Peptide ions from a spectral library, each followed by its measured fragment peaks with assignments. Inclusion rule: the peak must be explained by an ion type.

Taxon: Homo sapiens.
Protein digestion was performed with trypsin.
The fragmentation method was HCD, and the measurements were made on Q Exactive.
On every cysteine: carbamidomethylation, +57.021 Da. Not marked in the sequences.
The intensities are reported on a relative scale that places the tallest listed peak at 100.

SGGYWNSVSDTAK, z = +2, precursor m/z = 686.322
129.104|100 y1-H2O
130.088|16 y1-NH3
136.078|94 immonium Y
147.115|37 y1
159.095|28 immonium W
202.085|27 b3
521.264|33 y5
707.362|31 y7
821.413|57 y8
1007.488|56 y9
Estimated confidence: very high, 99%

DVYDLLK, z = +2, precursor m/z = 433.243
72.082|15 immonium V
84.082|4 immonium K-NH3
86.097|25 immonium L/I
88.040|4 a1
129.104|6 y1-H2O
130.088|3 y1-NH3
136.077|10 immonium Y
147.114|11 y1
187.110|100 a2
201.126|2 DL-CO internal
215.104|10 b2
229.123|2 DL internal
260.199|10 y2
279.100|8 YD internal
373.285|7 y3
392.186|18 YDL internal
488.313|9 y4
651.378|34 y5
Estimated confidence: very high, 99%